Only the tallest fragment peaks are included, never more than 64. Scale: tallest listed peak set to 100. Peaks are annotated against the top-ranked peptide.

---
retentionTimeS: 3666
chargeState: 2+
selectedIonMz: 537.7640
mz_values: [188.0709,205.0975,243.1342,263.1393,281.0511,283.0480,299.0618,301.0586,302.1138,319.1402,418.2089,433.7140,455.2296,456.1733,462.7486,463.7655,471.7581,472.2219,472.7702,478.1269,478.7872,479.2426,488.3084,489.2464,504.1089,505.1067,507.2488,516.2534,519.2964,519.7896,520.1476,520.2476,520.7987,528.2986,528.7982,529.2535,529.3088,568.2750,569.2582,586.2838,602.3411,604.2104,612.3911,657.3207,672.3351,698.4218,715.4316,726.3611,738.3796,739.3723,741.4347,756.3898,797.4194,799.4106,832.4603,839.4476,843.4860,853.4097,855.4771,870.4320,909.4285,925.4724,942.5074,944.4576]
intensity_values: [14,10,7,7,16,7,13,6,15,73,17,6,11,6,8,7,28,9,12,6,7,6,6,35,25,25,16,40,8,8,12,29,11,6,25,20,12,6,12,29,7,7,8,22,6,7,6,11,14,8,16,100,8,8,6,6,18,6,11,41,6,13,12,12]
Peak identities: 205.10: y1 +W; 319.14: y2 +N; 418.21: y3 +V; 489.25: y4 +A; 586.28: b5; 657.32: b6 +A; 756.39: b7 +V; 870.43: b8 +N; 302.11: y2-NH3; 472.22: y4-NH3; 456.17: b4-NH3; 568.28: b5-H2O; 569.26: b5-NH3; 738.38: b7-H2O; 853.41: b8-NH3; 529.25: precursor-NH3^2
Ranked matches: {"QQTDIAVNW": "99%"}
Modified residues: none
Calculated mass: 1073.5142 Da
Precursor mass error: -0.7 ppm
Intensity explained: 43%
Species: Homo sapiens
Measured neutral mass: 1073.513 Da
Residues whose order the peaks leave open: Q1-I5

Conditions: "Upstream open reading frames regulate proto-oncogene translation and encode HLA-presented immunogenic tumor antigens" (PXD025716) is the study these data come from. The biological material was derived from Homo sapiens. Recorded for this sample: material: CD34-enriched hematopoietic progenitor cells from mobilized blood; clinical group: benign (no hematological malignancy); extract: HLA class I peptides (W6/32 immunoaffinity); method: nano-LC-MS/MS, Orbitrap Fusion Lumos, CID, positive. Data were acquired on peptides that had not been treated with a protease. Fragmentation technique: CID.